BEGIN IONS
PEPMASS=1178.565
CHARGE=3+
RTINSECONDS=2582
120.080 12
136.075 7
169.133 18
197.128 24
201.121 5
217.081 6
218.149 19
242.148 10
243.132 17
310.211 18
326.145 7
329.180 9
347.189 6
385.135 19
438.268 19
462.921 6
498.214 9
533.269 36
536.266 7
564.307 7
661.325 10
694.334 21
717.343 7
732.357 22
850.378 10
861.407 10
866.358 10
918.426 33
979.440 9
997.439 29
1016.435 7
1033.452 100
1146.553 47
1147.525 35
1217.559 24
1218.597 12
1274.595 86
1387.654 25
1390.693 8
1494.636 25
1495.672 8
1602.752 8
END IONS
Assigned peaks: y9 at 1033.452, y12 at 1274.595, y10 at 1146.553, y4 at 533.269, y8 at 918.426, b8 at 997.439, b13 at 1494.636, y13 at 1387.654, int. PV at 197.128, y11 at 1217.559, y6 at 732.357, y13^2 at 694.334, y2 at 218.149, int. PGDD at 385.135, int. PVIQ at 438.268, int. PV-CO at 169.133, int. LPV at 310.211, b2 at 243.132, imm(F) at 120.080, y7 at 861.407, int. IQ at 242.148, b7 at 850.378, y5 at 661.325, b8-H2O at 979.440, int. PGDDL at 498.214, y3-H2O at 329.180, y16 at 1602.752, y9-NH3 at 1016.435, imm(Y) at 136.075, b6-H2O at 717.343, y3 at 347.189, int. SE at 217.081, y2-NH3 at 201.121
Ranking: {"ELLSEYDFPGDDLPVIQGSALGALN(deam)GEAQWEAK": "firm, 99%"}
Calculated mass: 3532.6886 Da
Share of listed intensity explained: 88%
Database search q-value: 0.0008
Stretches of unproven order: E1-L2, L3-D7, P9-L13, P14-Q17, G18-A20, A32-K33

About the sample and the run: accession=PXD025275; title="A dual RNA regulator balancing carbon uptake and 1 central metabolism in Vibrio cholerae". Sample source (organism): Vibrio cholerae O1 biovar El Tor str. N16961. Experimental condition: material: cell lysate immunoprecipitate; genotype: wild type with empty vector control; treatment: anti-FLAG pull-down; medium: LB; time: mid-log phase. Proteins were subjected to digestion with trypsin. Instrument: Q Exactive Plus; fragmentation: HCD.